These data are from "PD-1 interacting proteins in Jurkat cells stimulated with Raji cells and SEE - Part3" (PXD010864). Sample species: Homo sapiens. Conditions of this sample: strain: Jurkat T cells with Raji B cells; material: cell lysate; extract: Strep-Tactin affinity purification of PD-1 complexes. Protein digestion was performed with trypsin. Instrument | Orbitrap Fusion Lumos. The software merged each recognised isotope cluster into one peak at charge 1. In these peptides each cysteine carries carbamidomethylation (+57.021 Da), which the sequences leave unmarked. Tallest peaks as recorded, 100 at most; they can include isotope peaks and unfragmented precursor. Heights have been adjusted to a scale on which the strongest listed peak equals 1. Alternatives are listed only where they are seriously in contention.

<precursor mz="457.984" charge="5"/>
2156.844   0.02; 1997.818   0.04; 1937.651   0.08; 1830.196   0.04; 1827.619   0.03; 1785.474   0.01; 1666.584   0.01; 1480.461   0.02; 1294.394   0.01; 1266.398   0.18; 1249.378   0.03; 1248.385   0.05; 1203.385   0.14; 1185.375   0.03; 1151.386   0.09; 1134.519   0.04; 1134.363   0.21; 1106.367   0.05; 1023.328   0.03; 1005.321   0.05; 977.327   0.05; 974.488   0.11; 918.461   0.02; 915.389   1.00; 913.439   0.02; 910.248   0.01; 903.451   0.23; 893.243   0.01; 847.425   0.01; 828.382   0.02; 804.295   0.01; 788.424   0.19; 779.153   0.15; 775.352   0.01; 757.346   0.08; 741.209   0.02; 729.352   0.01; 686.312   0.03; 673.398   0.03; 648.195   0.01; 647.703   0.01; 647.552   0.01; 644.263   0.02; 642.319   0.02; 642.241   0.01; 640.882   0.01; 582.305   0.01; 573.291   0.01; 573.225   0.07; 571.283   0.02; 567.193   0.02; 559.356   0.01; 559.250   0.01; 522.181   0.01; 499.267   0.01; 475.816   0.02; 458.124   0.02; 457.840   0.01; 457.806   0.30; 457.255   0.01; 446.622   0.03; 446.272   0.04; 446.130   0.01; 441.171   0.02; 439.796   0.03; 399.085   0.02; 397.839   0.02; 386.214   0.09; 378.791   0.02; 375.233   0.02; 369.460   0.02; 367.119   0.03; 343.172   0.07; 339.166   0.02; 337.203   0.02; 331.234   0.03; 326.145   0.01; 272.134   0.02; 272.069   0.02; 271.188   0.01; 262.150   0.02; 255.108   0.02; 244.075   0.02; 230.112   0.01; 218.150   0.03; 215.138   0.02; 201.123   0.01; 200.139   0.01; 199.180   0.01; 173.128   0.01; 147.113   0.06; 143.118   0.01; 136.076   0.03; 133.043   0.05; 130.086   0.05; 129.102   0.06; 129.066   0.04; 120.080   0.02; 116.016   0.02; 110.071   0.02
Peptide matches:
#1 ECCHGDLLECADDRADLAK with a calcium ion in place of two protons (+37.947 Da); the site is not settled (90%)
Measured neutral mass: 2284.884 Da
Annotated peaks: 110.071 Imm-H, 129.102 y1-H2O, 130.086 y1-NH3, 133.043 Imm-C(cam), 147.113 y1, 200.139 y2-H2O, 201.123 y2-NH3, 218.150 y2, 272.069 b2-H2O, 331.234 y3, 337.203 y6^2, 343.172 DRA internal, 399.085 b6^2, 446.622 b7-H2O^2, 458.124 CCH internal, 559.250 y10-NH3^2, 647.703 b10-H2O^2, 673.398 y6, 779.153 b6-H2O, 788.424 y7, 903.451 y8, 910.248 b7, 974.488 y9, 1005.321 b8-H2O, 1023.328 b8, 1134.363 b9-H2O, 1134.519 y10, 1294.394 b10-H2O, 1480.461 b12-H2O, 1937.651 b16-H2O, 2156.844 y18